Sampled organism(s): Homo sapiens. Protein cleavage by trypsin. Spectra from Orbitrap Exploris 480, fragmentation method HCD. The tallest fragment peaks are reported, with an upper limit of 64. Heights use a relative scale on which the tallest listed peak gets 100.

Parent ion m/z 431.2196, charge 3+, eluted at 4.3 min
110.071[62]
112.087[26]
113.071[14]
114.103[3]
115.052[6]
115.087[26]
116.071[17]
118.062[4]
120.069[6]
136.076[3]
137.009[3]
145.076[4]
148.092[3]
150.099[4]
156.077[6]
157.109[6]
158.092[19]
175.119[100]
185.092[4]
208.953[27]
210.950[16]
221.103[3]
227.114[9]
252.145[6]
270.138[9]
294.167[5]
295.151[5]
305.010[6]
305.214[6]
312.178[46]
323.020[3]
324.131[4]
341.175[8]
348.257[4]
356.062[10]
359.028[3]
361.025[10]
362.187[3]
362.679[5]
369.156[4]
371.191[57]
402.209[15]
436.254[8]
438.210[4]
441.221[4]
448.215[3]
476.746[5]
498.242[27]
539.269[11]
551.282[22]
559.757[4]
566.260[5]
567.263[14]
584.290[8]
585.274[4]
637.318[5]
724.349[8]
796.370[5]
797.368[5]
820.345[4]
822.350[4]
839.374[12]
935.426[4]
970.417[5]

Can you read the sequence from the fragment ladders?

The precursor ion at m/z 431.2196 carries charge 3+, so its neutral mass is 1290.637 Da.

y series, read from the C-terminus, starting from water plus a proton (19.018):
y1 175.119: +156.101 = R
y2 312.178: +137.059 = H
y3 441.221: +129.043 = E
y4 498.242: +57.021 = G
Spacing between the final y ion and MH+: 793.40 = a gap (residues unknown)

Starting from a proton (1.007), the b series reads from the N-terminus:
b1 436.254: +435.247 = M with the terminal +304.21
b2 551.282: +115.028 = D

Joining the ladders at b 551.282 and y 498.242: 243.13 = a mass that would fit R + S

Together the steps give (+304.21)-MD[243.13]GEHR, with each open stretch written as its mass.

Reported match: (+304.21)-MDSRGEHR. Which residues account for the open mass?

The gap of 243.13 is SR, calculated 243.133.
The whole peptide comes to 1290.642 Da, against 1290.637 measured.

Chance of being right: 0.99
Ion assignments: 110.071 Imm-H | 112.087 Imm-R-NH3 | 157.109 y1-H2O | 158.092 y1-NH3 | 175.119 y1 | 294.167 y2-H2O | 295.151 y2-NH3 | 305.214 tag ion | 312.178 y2 | 324.131 internal GEH | 362.187 y6-H2O++ | 362.679 y6-NH3++ | 371.191 y6++ | 436.254 b1 | 441.221 y3 | 498.242 y4 | 551.282 b2 | 637.318 y5-NH3 | 724.349 y6-NH3 | 839.374 y7-NH3